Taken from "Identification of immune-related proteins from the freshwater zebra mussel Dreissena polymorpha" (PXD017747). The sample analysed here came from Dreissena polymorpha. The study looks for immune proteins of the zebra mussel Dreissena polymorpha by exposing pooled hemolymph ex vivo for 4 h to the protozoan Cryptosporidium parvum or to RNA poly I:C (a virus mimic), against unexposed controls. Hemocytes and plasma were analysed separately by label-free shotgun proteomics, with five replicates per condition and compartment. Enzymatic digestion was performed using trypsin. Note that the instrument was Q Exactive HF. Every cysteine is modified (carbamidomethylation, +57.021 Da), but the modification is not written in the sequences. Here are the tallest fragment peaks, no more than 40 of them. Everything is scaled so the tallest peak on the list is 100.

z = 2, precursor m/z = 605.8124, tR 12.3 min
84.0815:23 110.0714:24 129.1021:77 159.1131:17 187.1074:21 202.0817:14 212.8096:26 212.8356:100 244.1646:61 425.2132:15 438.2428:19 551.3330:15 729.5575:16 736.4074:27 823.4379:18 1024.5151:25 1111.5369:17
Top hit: VSSNSGGALGHPK (0.99)
PTMs: none
Chemical formula: C50H83N17O18
Precursor error: +0.0 ppm
Cleavages seen: 7 of 12
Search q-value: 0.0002
Observed mass: 1209.610 Da
Stretches of unproven order: S3-N4, G6-A8, G10-H11, P12-K13
Matched peaks:
129.1021 y1-H2O
244.1646 y2
736.4074 y8
1024.5151 y11
110.0714 immonium H
84.0815 immonium K-NH3
187.1074 b2
438.2428 y4
823.4379 y9
1111.5369 y12
159.1131 a2
551.3330 y5
202.0817 int. SN